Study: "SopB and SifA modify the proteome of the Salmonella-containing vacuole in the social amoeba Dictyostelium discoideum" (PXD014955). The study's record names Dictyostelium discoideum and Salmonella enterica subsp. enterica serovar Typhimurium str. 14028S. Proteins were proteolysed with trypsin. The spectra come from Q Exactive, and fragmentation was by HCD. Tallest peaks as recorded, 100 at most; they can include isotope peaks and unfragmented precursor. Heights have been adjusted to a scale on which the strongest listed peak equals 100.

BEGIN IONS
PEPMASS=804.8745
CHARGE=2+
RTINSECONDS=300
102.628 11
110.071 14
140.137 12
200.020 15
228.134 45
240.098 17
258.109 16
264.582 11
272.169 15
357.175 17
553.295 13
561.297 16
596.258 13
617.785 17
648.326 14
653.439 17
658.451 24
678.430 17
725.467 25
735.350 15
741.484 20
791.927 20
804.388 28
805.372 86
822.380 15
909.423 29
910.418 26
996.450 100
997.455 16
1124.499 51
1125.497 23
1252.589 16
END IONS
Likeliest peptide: LNEQQSSSSSTSTPR - 0.99
Modifications: none | Chemical formula: C62H105N21O29 | Calculated monoisotopic mass: 1607.7387 Da | Intensity explained: 52% | Cleavages seen: 10 of 14 | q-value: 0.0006 | Source protein: Intermembrane lipid transfer protein vps13A (vps13A, Q54LB8) | Residues: 1274-1288 | Species: Dictyostelium discoideum | Precursor neutral mass: 1607.734 Da
Interpreted peaks:
- b2, 228.134
- y2, 272.169
- b3, 357.175
- y5, 561.297
- b5-NH3, 596.258
- y12-H2O 2+, 617.785
- y6, 648.326
- y7, 735.350
- y8, 822.380
- y9, 909.423
- y10, 996.450
- y10 iso1, 997.455
- y11, 1124.499
- y11 iso1, 1125.497
- y12, 1252.589